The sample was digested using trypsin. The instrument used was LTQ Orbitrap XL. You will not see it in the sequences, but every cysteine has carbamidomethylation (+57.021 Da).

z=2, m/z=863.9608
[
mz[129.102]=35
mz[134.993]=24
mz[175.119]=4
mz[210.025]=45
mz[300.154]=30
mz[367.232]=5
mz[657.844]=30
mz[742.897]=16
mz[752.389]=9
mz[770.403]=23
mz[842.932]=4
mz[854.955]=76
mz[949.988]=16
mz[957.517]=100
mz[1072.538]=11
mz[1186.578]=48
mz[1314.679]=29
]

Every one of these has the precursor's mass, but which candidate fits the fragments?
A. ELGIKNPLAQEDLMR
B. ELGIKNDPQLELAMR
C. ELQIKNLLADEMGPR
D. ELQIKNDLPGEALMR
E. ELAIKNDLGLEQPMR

Candidate B.

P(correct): 99%
Ion assignments: 175.119: y1 | 957.517: y8 | 1072.538: y9 | 1186.578: y10 | 1314.679: y11 | 657.844: y11 2+ | 742.897: y13 2+ | 300.154: b3 | 770.403: b7 | 752.389: b7-H2O | 854.955: parent-H2O 2+